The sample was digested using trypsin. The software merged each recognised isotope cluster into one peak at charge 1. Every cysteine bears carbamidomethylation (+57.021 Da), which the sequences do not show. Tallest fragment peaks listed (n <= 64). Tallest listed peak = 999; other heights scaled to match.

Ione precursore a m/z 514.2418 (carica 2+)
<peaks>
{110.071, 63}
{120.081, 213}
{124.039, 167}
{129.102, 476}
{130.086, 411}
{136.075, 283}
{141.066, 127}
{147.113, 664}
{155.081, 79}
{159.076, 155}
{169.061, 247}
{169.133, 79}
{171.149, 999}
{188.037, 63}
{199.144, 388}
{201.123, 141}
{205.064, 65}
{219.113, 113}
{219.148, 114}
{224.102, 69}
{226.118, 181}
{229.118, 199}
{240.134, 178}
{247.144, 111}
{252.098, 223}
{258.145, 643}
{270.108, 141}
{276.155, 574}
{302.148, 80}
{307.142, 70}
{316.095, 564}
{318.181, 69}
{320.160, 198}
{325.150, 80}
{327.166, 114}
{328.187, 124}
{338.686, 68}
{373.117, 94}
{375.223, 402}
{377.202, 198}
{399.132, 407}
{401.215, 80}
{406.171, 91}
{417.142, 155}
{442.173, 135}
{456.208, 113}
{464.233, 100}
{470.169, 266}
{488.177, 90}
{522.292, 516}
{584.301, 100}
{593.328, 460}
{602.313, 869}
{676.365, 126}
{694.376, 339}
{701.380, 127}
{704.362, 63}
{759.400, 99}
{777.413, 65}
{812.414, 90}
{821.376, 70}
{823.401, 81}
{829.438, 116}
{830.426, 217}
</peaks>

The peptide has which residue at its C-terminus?
Lysine, symbol K.

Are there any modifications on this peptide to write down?
Yes - oxidation on M3.

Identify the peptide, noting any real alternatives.
- EGM[Oxidation]TAFVEK 99%

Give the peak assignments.
147.113 (y(1)); 276.155 (y(2)); 375.223 (y(3)); 522.292 (y(4)); 593.328 (y(5)); 694.376 (y(6)); 129.102 (y(1)-H2O); 130.086 (y(1)-NH3); 258.145 (y(2)-H2O); 676.365 (y(6)-H2O); 338.686 (y(6)-H2O++); 777.413 (y(7)-CH4SO); 823.401 (y(7)-H2O); 169.061 (b(2)-H2O); 270.108 (b(3)-CH4SO); 316.095 (b(3)-H2O); 417.142 (b(4)-H2O); 488.177 (b(5)-H2O); 159.076 (a(2)); 201.123 (internal VE-CO); 205.064 (internal GM[Oxidation]); 219.113 (internal AF); 219.148 (internal FV-CO); 229.118 (internal VE); 247.144 (internal FV); 302.148 (internal TAF-H2O); 318.181 (internal AFV); 320.160 (internal TAF); 120.081 (Imm-F)

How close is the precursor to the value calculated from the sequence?
Calculated m/z: 514.2419; error: -0.1 ppm.

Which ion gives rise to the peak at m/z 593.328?
The ion y(5) gives the peak at m/z 593.328; it corresponds to the last 5 residues (AFVEK), charge 1+.

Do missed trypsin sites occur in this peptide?
Missed cleavages: none.